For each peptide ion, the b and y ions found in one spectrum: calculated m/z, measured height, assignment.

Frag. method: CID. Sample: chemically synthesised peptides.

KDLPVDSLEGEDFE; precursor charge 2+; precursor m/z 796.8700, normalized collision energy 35
mz:244.13 abundance:3 assignment:b2
mz:295.13 abundance:13 assignment:y2
mz:357.21 abundance:23 assignment:b3
mz:410.16 abundance:16 assignment:y3
mz:527.77 abundance:1 assignment:b10++
mz:539.20 abundance:4 assignment:y4
mz:553.33 abundance:32 assignment:b5
mz:592.30 abundance:7 assignment:b11++
mz:596.22 abundance:32 assignment:y5
mz:649.81 abundance:20 assignment:b12++
mz:668.36 abundance:35 assignment:b6
mz:723.34 abundance:100 assignment:b13++
mz:725.26 abundance:35 assignment:y6
mz:755.39 abundance:17 assignment:b7
mz:838.35 abundance:12 assignment:y7
mz:868.48 abundance:44 assignment:b8
mz:925.38 abundance:18 assignment:y8
mz:997.52 abundance:72 assignment:b9
mz:1040.41 abundance:35 assignment:y9
mz:1054.54 abundance:7 assignment:b10
mz:1139.47 abundance:1 assignment:y10
mz:1183.58 abundance:53 assignment:b11
mz:1236.53 abundance:49 assignment:y11
mz:1298.61 abundance:27 assignment:b12
mz:1349.61 abundance:4 assignment:y12
mz:1445.68 abundance:7 assignment:b13

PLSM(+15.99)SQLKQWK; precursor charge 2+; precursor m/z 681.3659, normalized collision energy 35
mz:298.18 abundance:10 assignment:b3
mz:333.19 abundance:25 assignment:y2
mz:445.21 abundance:10 assignment:b4
mz:461.25 abundance:20 assignment:y3
mz:532.24 abundance:5 assignment:b5
mz:576.30 abundance:100 assignment:y9++
mz:589.35 abundance:25 assignment:y4
mz:608.31 abundance:50 assignment:b10++
mz:632.84 abundance:30 assignment:y10++
mz:660.30 abundance:10 assignment:b6
mz:702.43 abundance:15 assignment:y5
mz:773.39 abundance:15 assignment:b7
mz:830.49 abundance:10 assignment:y6
mz:901.48 abundance:30 assignment:b8
mz:917.52 abundance:25 assignment:y7
mz:1029.54 abundance:20 assignment:b9
mz:1064.56 abundance:10 assignment:y8
mz:1151.59 abundance:30 assignment:y9
mz:1215.62 abundance:20 assignment:b10

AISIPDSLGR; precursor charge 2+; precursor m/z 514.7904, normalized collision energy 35
mz:175.12 abundance:15 assignment:y1
mz:185.13 abundance:33 assignment:b2
mz:272.16 abundance:4 assignment:b3
mz:385.24 abundance:39 assignment:b4
mz:422.73 abundance:27 assignment:y8++
mz:432.26 abundance:1 assignment:y4
mz:479.27 abundance:1 assignment:y9++
mz:482.30 abundance:14 assignment:b5
mz:644.34 abundance:59 assignment:y6
mz:844.45 abundance:100 assignment:y8
mz:854.46 abundance:9 assignment:b9

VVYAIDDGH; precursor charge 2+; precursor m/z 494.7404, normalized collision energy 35
mz:156.08 abundance:18 assignment:y1
mz:199.14 abundance:24 assignment:b2
mz:213.10 abundance:3 assignment:y2
mz:314.14 abundance:2 assignment:y6++
mz:328.13 abundance:8 assignment:y3
mz:362.21 abundance:13 assignment:b3
mz:395.67 abundance:31 assignment:y7++
mz:433.24 abundance:25 assignment:b4
mz:443.15 abundance:32 assignment:y4
mz:445.21 abundance:8 assignment:y8++
mz:546.33 abundance:26 assignment:b5
mz:556.24 abundance:33 assignment:y5
mz:627.27 abundance:31 assignment:y6
mz:661.36 abundance:8 assignment:b6
mz:790.34 abundance:100 assignment:y7
mz:833.40 abundance:9 assignment:b8